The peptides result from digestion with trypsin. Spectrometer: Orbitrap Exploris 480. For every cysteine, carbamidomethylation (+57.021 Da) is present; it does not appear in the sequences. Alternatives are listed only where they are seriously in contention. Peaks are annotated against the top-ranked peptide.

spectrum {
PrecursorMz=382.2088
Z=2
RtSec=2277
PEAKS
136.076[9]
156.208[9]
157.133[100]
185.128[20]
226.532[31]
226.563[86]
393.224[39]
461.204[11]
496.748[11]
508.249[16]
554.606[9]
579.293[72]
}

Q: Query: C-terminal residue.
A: Arginine [R].

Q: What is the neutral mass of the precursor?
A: Subtract 1.00728 from the m/z and multiply the result by 2: 762.403 Da.

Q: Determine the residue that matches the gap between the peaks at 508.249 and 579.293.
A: The gap amounts to 71.044; the matching residue is alanine (A) at residue mass 71.037.

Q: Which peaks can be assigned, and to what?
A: 393.224 -> y(3) +AFR; 508.249 -> y(4) +D; 579.293 -> y(5) +A; 185.128 -> b(2) +AI; 157.133 -> a(2)

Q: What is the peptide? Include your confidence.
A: AIADAFR
ID confidence: 95%